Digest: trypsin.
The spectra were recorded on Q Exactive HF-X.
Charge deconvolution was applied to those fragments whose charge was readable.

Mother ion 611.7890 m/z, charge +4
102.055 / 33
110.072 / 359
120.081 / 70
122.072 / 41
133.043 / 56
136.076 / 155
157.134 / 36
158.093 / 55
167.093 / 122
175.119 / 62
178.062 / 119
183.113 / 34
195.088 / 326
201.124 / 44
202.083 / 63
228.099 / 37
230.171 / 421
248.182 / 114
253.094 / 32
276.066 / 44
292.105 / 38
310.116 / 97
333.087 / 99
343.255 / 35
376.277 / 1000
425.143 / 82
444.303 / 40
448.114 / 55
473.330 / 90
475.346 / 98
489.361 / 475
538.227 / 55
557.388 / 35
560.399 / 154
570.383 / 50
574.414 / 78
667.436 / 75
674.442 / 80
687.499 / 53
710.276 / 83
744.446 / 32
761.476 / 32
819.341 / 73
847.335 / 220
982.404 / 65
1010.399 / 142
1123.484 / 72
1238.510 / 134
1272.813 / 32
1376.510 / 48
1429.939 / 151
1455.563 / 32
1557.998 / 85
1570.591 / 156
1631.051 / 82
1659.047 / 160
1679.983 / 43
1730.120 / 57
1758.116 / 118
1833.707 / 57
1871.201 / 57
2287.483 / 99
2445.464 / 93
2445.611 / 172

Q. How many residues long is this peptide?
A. The peptide has 20 residues.

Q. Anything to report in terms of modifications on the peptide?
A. Yes, the peptide bears carbamidomethylation on C12 and a TMT 6/10/11-plex tag on K20.

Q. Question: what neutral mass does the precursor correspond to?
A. 2443.127 Da, found by subtracting 1.00728 from the m/z and multiplying the difference by 4.

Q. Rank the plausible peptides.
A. GHDDLGDHYLDC[+57.0215]GDLSNALK[+229.1629] (prob. 0.99)

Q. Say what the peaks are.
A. 110.072 -> Imm-H | 133.043 -> Imm-C(cam) | 136.076 -> Imm-Y | 167.093 -> a2 | 183.113 -> int. LS-H2O | 195.088 -> b2 | 201.124 -> int. LS | 202.083 -> int. SN | 230.171 -> intact tag | 253.094 -> int. HD | 276.066 -> int. DC[+57.0215] | 292.105 -> b3-H2O | 310.116 -> b3 | 333.087 -> int. DC[+57.0215]G | 376.277 -> y1 | 425.143 -> b4 | 448.114 -> int. DC[+57.0215]GD | 489.361 -> y2 | 538.227 -> b5 | 560.399 -> y3 | 674.442 -> y4 | 710.276 -> b7 | 744.446 -> y5-NH3 | 761.476 -> y5 | 819.341 -> a8 | 847.335 -> b8 | 982.404 -> a9 | 1010.399 -> b9 | 1123.484 -> b10 | 1238.510 -> b11 | 1455.563 -> b13 | 1570.591 -> b14

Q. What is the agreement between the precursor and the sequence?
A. Calculated m/z 611.7892 implies an error of -0.3 ppm.

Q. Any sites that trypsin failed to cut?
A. None.